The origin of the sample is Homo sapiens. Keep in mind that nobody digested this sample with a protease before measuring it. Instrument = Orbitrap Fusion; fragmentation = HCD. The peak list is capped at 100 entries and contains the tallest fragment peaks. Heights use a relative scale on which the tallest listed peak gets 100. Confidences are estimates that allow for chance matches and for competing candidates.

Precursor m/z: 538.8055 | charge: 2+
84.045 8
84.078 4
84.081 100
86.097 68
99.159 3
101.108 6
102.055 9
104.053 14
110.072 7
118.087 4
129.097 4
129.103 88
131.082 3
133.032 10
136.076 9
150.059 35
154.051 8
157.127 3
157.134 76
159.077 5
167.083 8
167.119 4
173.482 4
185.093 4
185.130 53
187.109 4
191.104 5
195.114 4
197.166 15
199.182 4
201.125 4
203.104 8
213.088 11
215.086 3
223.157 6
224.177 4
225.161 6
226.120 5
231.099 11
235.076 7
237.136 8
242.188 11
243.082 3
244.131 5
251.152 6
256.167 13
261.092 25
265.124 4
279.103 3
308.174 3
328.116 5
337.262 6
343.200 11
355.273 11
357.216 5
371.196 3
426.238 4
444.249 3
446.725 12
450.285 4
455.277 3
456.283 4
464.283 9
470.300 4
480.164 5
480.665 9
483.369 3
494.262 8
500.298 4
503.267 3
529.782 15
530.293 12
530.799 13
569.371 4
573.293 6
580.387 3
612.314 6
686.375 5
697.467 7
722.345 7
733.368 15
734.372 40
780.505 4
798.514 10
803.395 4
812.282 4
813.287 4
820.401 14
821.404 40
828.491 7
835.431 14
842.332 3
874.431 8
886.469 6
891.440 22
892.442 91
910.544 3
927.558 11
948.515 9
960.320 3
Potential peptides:
#1 KLIKDVTEM (0.99)
Modified residues: none
Chemical formula: C47H85N11O15S
Monoisotopic mass: 1075.5947 Da
Precursor error: +1.6 ppm
Share of listed intensity explained: 36%
Cleavages seen: 7 of 8
From protein: Laminin subunit beta-1 (LAMB1, P07942)
Precursor neutral mass: 1075.596 Da
Stretches of unproven order: D5-V6
Assigned peaks: 150.06 = y1 +M, 279.10 = y2 +E, 722.35 = y6, 835.43 = y7 +I, 948.52 = y8 +L, 242.19 = b2 +KL, 355.27 = b3 +I, 483.37 = b4 +K, 697.47 = b6 +DV, 798.51 = b7 +T, 927.56 = b8 +E, 464.28 = b8++, 261.09 = y2-H2O, 224.18 = b2-H2O, 225.16 = b2-NH3, 337.26 = b3-H2O, 580.39 = b5-H2O, 780.51 = b7-H2O, 455.28 = b8-H2O++, 101.11 = a1, 530.29 = precursor-NH3++, 343.20 = internal KDV, 357.22 = internal IKD, 444.25 = internal KDVT, 456.28 = internal IKDV, 470.30 = internal LIKD, 84.05 = imm E-H2O, 84.08 = imm K-NH3, 86.10 = imm L/I, 102.06 = imm E, 104.05 = imm M, 530.80 = precursor-NH3++ 13C